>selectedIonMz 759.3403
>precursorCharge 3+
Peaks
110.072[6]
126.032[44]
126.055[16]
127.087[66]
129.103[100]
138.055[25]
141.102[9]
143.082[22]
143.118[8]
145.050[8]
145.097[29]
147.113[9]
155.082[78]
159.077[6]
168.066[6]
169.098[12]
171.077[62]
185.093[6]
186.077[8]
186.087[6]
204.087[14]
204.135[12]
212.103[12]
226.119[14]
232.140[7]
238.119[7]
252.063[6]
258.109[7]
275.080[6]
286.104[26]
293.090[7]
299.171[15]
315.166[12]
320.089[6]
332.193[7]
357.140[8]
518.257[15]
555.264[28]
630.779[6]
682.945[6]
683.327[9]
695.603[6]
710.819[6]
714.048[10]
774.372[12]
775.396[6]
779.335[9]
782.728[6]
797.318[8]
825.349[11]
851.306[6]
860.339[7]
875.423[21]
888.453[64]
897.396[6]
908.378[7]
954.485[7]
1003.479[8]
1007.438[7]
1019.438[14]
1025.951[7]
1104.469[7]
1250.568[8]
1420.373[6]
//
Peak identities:
147.113: y1
204.135: y2
332.193: y3
518.257: y5
774.372: y8
875.423: y9
1003.479: y11
169.098: b2
226.119: b3
129.103: y1-H2O
315.166: y3-NH3
1007.438: b12-H3PO4
141.102: a2
Top hit: PAGETGDS(+79.97)GPVGPAGATGAQGEQGK
How sure: weak
Other possibilities: PAGET(+79.97)GDSGPVGPAGATGAQGEQGK (very weak)
Same sequence; the site is what is uncertain.

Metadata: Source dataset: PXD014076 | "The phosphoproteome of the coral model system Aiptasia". The analysed material came from Exaiptasia diaphana. Conditions of this sample: material: whole anemones; extract: TiO2 phosphopeptide enrichment after high pH fractionation. Protease used: trypsin. Fragment peaks have been charge-reduced to 1+ wherever their charge could be determined.